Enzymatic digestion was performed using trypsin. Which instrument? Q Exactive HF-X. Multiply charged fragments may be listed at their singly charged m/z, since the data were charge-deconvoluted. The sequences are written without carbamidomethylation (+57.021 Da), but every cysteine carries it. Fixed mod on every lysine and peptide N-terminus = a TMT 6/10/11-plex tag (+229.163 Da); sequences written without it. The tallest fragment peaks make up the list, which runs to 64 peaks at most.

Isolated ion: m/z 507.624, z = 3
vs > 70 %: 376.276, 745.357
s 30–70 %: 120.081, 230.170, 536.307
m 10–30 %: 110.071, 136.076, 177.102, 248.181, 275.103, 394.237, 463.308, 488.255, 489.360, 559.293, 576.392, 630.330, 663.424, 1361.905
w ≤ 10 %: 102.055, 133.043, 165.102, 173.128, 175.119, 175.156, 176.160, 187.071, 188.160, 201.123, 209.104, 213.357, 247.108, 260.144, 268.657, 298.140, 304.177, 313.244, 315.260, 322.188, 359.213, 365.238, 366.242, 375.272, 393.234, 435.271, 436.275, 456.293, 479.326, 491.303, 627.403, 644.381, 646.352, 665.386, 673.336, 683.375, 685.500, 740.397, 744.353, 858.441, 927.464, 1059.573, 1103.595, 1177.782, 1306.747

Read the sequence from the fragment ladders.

Taking the precursor at m/z 507.624 with its charge of 3+, we get a neutral mass of 1519.850 Da.

From the C-terminus, the y series, with water plus one proton (19.018) as its origin:
y1 376.276: +357.258 = K(+229.16)
y2 489.360: +113.084 = L/I
y3 576.392: +87.032 = S
y4 663.424: +87.032 = S
From the last y ion to the whole peptide (MH+): 857.43 = residues not identified by this step

From a start of one proton (1.007), the b ions read from the N-terminal end:
b1 359.213: +358.206 = E with the terminal +229.16
b2 488.255: +129.042 = E
b3 559.293: +71.038 = A
b4 630.330: +71.037 = A
b5 745.357: +115.027 = D
b6 858.441: +113.084 = L/I

Sequence matched: EEAADLSSLK (theoretical mass 1519.850 Da). The mass differences alone cannot distinguish L from I.

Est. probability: 99%
Fragment assignments: {"102.055": "E immonium", "230.170": "intact tag", "359.213": "b_1", "376.276": "y_1", "488.255": "b_2", "489.360": "y_2", "559.293": "b_3", "576.392": "y_3", "630.330": "b_4", "663.424": "y_4", "745.357": "b_5", "858.441": "b_6", "927.464": "b_7-H2O"}